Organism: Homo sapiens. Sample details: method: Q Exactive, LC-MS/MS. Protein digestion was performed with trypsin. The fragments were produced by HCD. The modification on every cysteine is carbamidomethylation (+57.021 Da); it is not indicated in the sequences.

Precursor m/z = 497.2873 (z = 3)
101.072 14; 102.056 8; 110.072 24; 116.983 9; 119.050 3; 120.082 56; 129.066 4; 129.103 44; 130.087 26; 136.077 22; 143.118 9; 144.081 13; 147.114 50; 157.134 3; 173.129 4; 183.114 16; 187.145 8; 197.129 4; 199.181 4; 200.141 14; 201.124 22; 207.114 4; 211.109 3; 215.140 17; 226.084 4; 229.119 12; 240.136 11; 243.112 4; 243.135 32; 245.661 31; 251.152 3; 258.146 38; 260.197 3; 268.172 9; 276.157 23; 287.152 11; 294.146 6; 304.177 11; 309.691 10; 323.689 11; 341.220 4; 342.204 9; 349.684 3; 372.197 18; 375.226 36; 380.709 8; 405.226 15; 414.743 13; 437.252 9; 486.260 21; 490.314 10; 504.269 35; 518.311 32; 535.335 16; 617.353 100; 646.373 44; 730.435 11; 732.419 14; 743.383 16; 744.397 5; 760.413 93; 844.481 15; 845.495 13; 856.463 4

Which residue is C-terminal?
K (lysine).

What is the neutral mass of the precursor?
1488.840 Da, which is the difference m/z − 1.00728 multiplied by 3.

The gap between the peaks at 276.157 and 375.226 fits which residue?
The gap is 99.069, which matches valine (V), residue mass 99.068.

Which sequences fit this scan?
FRTLQNILEVEK
How sure: almost certain

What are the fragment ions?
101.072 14 [immonium Q]; 102.056 8 [immonium E]; 110.072 24 [?]; 116.983 9 [?]; 119.050 3 [?]; 120.082 56 [immonium F]; 129.066 4 [?]; 129.103 44 [y(1)-H2O]; 130.087 26 [y(1)-NH3]; 136.077 22 [?]; 143.118 9 [?]; 144.081 13 [b(2)-NH3²⁺]; 147.114 50 [y(1)]; 157.134 3 [?]; 173.129 4 [?]; 183.114 16 [?]; 187.145 8 [TL-CO internal]; 197.129 4 [TL-H2O internal]; 199.181 4 [?]; 200.141 14 [?]; 201.124 22 [EV-CO internal]; 207.114 4 [?]; 211.109 3 [EV-H2O internal]; 215.140 17 [TL internal]; 226.084 4 [?]; 229.119 12 [EV internal]; 240.136 11 [?]; 243.112 4 [QN internal]; 243.135 32 [LE internal]; 245.661 31 [?]; 251.152 3 [?]; 258.146 38 [y(2)-H2O]; 260.197 3 [?]; 268.172 9 [?]; 276.157 23 [y(2)]; 287.152 11 [b(2)-NH3]; 294.146 6 [?]; 304.177 11 [b(2)]; 309.691 10 [?]; 323.689 11 [b(5)²⁺]; 341.220 4 [NIL internal]; 342.204 9 [LEV internal]; 349.684 3 [?]; 372.197 18 [b(6)-NH3²⁺]; 375.226 36 [y(3)]; 380.709 8 [b(6)²⁺]; 405.226 15 [b(3)]; 414.743 13 [?]; 437.252 9 [b(7)²⁺]; 486.260 21 [y(4)-H2O]; 490.314 10 [a(4)]; 504.269 35 [y(4)]; 518.311 32 [b(4)]; 535.335 16 [?]; 617.353 100 [y(5)]; 646.373 44 [b(5)]; 730.435 11 [y(6)]; 732.419 14 [a(6)]; 743.383 16 [b(6)-NH3]; 744.397 5 [?]; 760.413 93 [b(6)]; 844.481 15 [y(7)]; 845.495 13 [?]; 856.463 4 [b(7)-NH3]

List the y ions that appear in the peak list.
y1, y2, y3, y4, y5, y6 and y7.

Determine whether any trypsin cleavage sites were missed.
The chain stayed uncut after R2, which makes 1.

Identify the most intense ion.
The peak at m/z 617.353 is y(5): the last 5 residues (LEVEK), charge 1+.

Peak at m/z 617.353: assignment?
Peak m/z 617.353 -> y(5): the last 5 residues (LEVEK), charge 1+.